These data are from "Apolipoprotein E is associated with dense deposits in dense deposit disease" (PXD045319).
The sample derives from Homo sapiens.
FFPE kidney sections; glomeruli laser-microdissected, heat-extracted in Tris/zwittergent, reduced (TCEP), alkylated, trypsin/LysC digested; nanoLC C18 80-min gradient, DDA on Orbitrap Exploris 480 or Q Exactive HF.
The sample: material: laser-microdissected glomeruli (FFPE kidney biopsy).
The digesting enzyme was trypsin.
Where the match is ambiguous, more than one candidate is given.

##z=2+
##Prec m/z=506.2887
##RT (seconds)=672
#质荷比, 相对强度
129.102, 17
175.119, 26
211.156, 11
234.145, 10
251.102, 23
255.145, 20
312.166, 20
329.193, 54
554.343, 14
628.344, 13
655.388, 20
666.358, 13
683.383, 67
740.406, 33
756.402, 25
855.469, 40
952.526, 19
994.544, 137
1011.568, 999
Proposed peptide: RVQGLEGPR (confidence 0.99)
Calculated monoisotopic mass: 1010.5621 Da | Share of listed intensity explained: 86% | Order taken from the database: G4-L5
Identified fragments:
175.119: y1+
255.145: y2-NH3+
312.166: y3-NH3+
329.193: y3+
554.343: b5+
628.344: y6+
655.388: a6+
666.358: b6-NH3+
683.383: b6+
740.406: b7+
756.402: y7+
855.469: y8+
1011.568: precursor+